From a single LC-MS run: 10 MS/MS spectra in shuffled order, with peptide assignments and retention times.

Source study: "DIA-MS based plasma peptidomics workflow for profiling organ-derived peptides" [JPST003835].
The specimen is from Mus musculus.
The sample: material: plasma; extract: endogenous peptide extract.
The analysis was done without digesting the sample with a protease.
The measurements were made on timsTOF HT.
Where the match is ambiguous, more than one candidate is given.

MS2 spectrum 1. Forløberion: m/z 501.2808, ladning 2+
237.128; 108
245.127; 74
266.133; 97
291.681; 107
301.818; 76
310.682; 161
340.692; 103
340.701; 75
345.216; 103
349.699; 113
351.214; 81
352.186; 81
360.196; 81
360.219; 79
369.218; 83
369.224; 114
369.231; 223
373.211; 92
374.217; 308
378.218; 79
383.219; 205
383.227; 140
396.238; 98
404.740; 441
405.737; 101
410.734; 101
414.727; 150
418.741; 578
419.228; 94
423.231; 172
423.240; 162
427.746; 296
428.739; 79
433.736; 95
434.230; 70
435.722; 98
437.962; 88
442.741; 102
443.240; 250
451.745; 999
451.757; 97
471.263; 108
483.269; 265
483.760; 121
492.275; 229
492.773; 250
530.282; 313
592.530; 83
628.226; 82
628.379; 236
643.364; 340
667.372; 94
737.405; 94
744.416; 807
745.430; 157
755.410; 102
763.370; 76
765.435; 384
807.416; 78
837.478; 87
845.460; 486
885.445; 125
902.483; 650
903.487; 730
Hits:
#1 VGTTLRHAF (secure, 99%)
Assignments:
237.128 → y(2)
374.217 → b(7)-H2O++
383.219 → b(7)++
414.727 → y(7)-NH3++
418.741 → b(8)++
423.231 → y(7)++
442.741 → y(8)-H2O++
443.240 → y(8)-NH3++
451.745 → y(8)++
492.275 → precursor-H2O++
492.773 → precursor-NH3++
530.282 → y(4)
628.379 → b(6)
643.364 → y(5)
744.416 → y(6)
765.435 → b(7)
845.460 → y(7)
885.445 → y(8)-NH3
902.483 → y(8)
903.487 → y(8) 13C
RT (min): 13.2

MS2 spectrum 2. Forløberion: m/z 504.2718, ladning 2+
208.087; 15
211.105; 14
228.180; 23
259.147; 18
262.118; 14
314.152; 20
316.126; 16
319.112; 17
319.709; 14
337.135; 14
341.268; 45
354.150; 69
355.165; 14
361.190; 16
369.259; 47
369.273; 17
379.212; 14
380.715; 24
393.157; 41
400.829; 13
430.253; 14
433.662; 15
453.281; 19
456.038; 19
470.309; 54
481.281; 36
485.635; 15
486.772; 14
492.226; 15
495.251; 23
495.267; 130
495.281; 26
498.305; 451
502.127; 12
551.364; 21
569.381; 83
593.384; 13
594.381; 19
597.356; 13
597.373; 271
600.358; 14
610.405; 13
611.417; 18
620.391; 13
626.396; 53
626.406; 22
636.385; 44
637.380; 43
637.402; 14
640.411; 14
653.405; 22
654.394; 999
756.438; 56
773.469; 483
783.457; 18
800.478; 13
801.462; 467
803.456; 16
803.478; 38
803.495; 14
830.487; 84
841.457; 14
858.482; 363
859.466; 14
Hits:
#1 RVLEVGFGM (secure, 99%)
Assignments:
228.180 → a(2)
262.118 → int GFG
341.268 → a(3)
354.150 → y(3)
361.190 → int VGFG
369.259 → b(3)
393.157 → y(4)-H2O
470.309 → a(4)
481.281 → b(4)-NH3
495.267 → precursor-H2O++
498.305 → b(4)
569.381 → a(5)
597.373 → b(5)
626.396 → a(6)
636.385 → b(6)-H2O
654.394 → b(6)
773.469 → a(7)
783.457 → b(7)-H2O
801.462 → b(7)
830.487 → a(8)
841.457 → b(8)-NH3
858.482 → b(8)
RT (min): 31.8

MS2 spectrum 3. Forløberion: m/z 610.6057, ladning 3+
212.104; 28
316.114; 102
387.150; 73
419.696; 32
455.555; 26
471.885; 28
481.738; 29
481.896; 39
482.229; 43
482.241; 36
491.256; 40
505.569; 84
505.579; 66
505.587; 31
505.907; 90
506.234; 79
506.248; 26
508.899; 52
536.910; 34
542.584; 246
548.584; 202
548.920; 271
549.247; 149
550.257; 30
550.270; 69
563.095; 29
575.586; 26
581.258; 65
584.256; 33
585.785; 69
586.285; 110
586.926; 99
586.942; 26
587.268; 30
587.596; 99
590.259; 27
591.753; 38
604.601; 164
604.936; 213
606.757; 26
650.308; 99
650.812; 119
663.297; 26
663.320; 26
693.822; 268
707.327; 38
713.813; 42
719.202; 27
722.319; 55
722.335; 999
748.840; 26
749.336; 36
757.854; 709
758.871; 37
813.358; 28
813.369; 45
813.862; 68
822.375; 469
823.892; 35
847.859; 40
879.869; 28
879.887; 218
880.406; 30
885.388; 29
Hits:
#1 ADEAGSEAHREGETRNT (secure, 99%)
Assignments:
316.114 → b(3)
387.150 → b(4)
481.738 → y(8)++
491.256 → y(4)
505.569 → y(14)+++
505.907 → y(14)+++ 13C
548.584 → y(15)+++
548.920 → y(15)+++ 13C
550.270 → y(9)++
585.785 → y(10)++
586.926 → y(16)+++
604.601 → precursor-H2O+++
604.936 → precursor-NH3+++
650.308 → y(11)++
650.812 → y(11)++ 13C
693.822 → y(12)++
722.335 → y(13)++
748.840 → y(14)-H2O++
749.336 → y(14)-NH3++
757.854 → y(14)++
813.369 → y(15)-H2O++
813.862 → y(15)-NH3++
822.375 → y(15)++
879.887 → y(16)++
RT (min): 5.0

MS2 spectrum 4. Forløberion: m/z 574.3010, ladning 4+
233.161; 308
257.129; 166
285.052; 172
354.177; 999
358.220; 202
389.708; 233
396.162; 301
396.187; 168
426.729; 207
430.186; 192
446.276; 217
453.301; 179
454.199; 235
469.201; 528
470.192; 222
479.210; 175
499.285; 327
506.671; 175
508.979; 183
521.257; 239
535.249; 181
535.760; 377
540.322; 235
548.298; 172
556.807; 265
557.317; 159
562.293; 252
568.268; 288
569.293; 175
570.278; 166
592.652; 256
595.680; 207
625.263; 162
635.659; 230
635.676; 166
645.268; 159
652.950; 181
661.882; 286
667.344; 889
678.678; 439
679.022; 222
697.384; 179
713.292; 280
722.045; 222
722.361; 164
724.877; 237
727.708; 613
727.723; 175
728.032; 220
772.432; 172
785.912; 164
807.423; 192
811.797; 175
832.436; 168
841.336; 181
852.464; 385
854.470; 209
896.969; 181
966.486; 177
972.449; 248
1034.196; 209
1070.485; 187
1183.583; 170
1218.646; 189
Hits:
#1 IFEEHTQSPIFLGKVVDPTH (secure, 99%)
Assignments:
233.161 → a(2)
257.129 → y(2)
354.177 → y(3)
389.708 → y(7)-NH3++
426.729 → y(8)++
446.276 → int FLGK
469.201 → y(4)
535.249 → b(9)++
548.298 → y(10)-NH3++
556.807 → y(10)++
568.268 → y(5)
592.652 → y(16)+++
635.659 → y(17)+++
661.882 → y(12)++
667.344 → y(6)
678.678 → y(18)+++
727.708 → y(19)+++
852.464 → y(8)
972.449 → b(8)
RT (min): 32.7

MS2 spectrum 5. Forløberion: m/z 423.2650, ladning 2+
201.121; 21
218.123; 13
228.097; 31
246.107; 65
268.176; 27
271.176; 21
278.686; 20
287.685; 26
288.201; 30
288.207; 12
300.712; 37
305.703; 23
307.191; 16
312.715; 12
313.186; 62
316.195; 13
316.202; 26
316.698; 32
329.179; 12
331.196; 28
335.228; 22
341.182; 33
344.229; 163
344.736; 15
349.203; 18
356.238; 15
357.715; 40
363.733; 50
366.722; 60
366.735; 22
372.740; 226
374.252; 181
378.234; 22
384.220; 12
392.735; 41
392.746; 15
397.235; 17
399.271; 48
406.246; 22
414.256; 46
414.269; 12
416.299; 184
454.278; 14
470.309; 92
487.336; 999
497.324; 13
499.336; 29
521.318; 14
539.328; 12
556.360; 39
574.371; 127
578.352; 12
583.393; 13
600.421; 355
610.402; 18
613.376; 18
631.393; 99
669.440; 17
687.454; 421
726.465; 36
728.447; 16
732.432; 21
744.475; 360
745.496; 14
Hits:
#1 TGSIAKRL (secure, 99%)
Assignments:
228.097 → b(3)-H2O
246.107 → b(3)
271.176 → y(2)-NH3
288.201 → y(2)
300.712 → y(5)++
329.179 → int GSIA
335.228 → y(6)-H2O++
341.182 → b(4)-H2O
344.229 → y(6)++
349.203 → b(7)-NH3++
356.238 → int AKR
357.715 → b(7)++
363.733 → y(7)-H2O++
372.740 → y(7)++
399.271 → y(3)-NH3
414.256 → precursor-H2O++
416.299 → y(3)
470.309 → y(4)-NH3
487.336 → y(4)
583.393 → y(5)-NH3
600.421 → y(5)
669.440 → y(6)-H2O
687.454 → y(6)
726.465 → y(7)-H2O
744.475 → y(7)
RT (min): 7.9

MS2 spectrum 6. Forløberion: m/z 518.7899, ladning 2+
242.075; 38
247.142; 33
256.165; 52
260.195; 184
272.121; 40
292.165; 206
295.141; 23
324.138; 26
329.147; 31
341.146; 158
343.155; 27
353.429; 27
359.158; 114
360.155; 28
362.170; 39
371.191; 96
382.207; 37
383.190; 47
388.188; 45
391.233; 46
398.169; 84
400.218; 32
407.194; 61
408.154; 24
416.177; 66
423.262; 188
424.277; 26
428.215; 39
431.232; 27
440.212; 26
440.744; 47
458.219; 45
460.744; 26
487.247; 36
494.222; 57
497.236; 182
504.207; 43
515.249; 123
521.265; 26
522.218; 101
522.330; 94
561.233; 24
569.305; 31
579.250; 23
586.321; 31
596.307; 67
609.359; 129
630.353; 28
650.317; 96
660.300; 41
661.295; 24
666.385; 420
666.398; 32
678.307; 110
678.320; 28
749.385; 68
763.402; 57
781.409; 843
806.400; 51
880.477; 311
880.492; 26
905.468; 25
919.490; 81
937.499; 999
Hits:
#1 VGVDGSVYKL (secure, 99%)
Assignments:
256.165 → b(3)
260.195 → y(2)
292.165 → int YK
329.147 → int GVDG
359.158 → int VDGS
371.191 → b(4)
382.207 → y(7)-H2O++
391.233 → int VYK
400.218 → a(5)
407.194 → int GSVY
423.262 → y(3)
428.215 → b(5)
440.744 → y(8)++
460.744 → y(9)-NH3++
497.236 → b(6)-H2O
515.249 → b(6)
522.330 → y(4)
596.307 → b(7)-H2O
609.359 → y(5)
666.385 → y(6)
763.402 → y(7)-H2O
781.409 → y(7)
880.477 → y(8)
905.468 → b(9)
919.490 → y(9)-H2O
937.499 → y(9)
RT (min): 24.5

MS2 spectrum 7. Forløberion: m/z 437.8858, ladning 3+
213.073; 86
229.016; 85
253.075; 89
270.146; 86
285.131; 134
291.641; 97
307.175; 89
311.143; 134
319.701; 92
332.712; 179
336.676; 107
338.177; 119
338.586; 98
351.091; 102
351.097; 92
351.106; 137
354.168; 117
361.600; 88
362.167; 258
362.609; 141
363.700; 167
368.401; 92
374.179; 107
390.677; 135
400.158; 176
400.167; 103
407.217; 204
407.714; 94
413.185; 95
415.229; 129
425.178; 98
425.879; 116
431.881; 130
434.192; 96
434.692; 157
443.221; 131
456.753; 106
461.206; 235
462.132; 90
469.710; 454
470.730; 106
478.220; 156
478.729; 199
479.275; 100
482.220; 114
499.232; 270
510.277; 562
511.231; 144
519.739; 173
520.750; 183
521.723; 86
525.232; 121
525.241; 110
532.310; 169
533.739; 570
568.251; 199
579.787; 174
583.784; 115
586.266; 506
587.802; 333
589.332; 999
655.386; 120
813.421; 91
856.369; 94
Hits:
#1 HFDVSHGSAQVK (secure, 99%)
Assignments:
285.131 → b(2)
362.167 → b(6)++
363.700 → y(7)++
390.677 → b(7)++
400.158 → b(3)
407.217 → y(8)++
425.178 → b(8)-H2O++
431.881 → precursor-H2O+++
434.192 → b(8)++
456.753 → y(9)++
469.710 → b(9)++
499.232 → b(4)
525.232 → b(10)-NH3++
532.310 → y(5)
533.739 → b(10)++
568.251 → b(5)-H2O
586.266 → b(5)
587.802 → y(11)++
589.332 → y(6)
813.421 → y(8)
RT (min): 7.9

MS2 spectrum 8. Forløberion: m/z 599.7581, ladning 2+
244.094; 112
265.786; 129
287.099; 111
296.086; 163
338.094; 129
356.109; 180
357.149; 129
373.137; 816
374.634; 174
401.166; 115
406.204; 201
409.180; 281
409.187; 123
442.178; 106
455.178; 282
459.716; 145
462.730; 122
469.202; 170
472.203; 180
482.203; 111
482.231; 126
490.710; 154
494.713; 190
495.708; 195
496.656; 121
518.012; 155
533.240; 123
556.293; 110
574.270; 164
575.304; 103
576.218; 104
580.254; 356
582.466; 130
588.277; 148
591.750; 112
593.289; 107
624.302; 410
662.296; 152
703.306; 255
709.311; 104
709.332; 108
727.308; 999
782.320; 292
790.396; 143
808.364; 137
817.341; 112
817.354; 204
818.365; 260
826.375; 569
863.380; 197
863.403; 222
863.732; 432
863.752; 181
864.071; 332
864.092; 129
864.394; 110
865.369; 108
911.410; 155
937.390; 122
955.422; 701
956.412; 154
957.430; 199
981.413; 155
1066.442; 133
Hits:
#1 DQEVCKNYAE (secure, 99%)
Assignments:
244.094 → b(2)
356.109 → b(3)-NH3
373.137 → b(3)
409.180 → b(7)++
455.178 → b(4)-NH3
469.202 → y(8)-H2O++
472.203 → b(4)
482.203 → b(8)-NH3++
490.710 → b(8)++
533.240 → y(9)-H2O++
624.302 → y(5)
703.306 → b(6)
709.311 → y(6)-H2O
727.308 → y(6)
808.364 → y(7)-H2O
817.354 → b(7)
826.375 → y(7)
955.422 → y(8)
1066.442 → y(9)-NH3
RT (min): 9.3

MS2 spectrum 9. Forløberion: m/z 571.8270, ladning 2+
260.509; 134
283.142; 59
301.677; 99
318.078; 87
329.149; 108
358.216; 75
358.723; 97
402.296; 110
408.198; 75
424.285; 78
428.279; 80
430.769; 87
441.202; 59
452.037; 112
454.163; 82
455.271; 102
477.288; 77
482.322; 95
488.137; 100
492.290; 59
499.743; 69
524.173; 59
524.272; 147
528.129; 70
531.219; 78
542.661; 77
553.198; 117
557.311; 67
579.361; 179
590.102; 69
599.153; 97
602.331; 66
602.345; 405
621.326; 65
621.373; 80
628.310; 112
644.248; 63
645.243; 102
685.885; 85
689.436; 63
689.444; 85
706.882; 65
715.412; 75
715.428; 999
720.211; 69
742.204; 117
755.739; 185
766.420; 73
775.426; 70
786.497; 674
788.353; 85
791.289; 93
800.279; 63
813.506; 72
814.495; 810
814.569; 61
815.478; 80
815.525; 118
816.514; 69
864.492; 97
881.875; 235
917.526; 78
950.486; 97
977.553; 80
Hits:
#1 RGQIFIVYF (probable, 90%)
Assignments:
301.677 → b(5)++
329.149 → y(2)
358.216 → b(6)++
455.271 → b(4)
602.345 → b(5)
715.428 → b(6)
786.497 → a(7)
814.495 → b(7)
977.553 → b(8)
RT (min): 44.3

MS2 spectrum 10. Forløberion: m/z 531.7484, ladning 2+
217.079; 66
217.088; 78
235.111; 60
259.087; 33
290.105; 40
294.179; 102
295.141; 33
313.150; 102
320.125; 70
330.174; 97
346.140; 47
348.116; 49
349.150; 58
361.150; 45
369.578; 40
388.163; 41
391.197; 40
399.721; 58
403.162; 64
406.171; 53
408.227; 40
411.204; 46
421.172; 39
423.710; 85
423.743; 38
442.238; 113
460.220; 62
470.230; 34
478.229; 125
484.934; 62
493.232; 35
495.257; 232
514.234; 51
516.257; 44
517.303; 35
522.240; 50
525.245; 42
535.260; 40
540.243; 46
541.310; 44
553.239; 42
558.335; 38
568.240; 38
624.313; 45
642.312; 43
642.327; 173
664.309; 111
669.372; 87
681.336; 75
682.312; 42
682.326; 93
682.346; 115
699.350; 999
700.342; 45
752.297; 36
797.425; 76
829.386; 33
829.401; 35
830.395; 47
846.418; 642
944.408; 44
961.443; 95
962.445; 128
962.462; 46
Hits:
#1 TDFGFSNKF (secure, 99%)
Assignments:
217.079 → b(2)
294.179 → y(2)
313.150 → y(5)-NH3++
320.125 → int DFG
346.140 → b(3)-H2O
349.150 → int FSN
391.197 → y(3)-NH3
403.162 → b(4)-H2O
406.171 → int GFSN
408.227 → y(3)
421.172 → b(4)
423.710 → y(7)++
478.229 → y(4)-NH3
495.257 → y(4)
540.243 → a(5)
568.240 → b(5)
624.313 → y(5)-H2O
642.327 → y(5)
681.336 → y(6)-H2O
682.326 → y(6)-NH3
699.350 → y(6)
752.297 → b(7)-NH3
829.386 → y(7)-NH3
846.418 → y(7)
944.408 → y(8)-NH3
961.443 → y(8)
RT (min): 28.2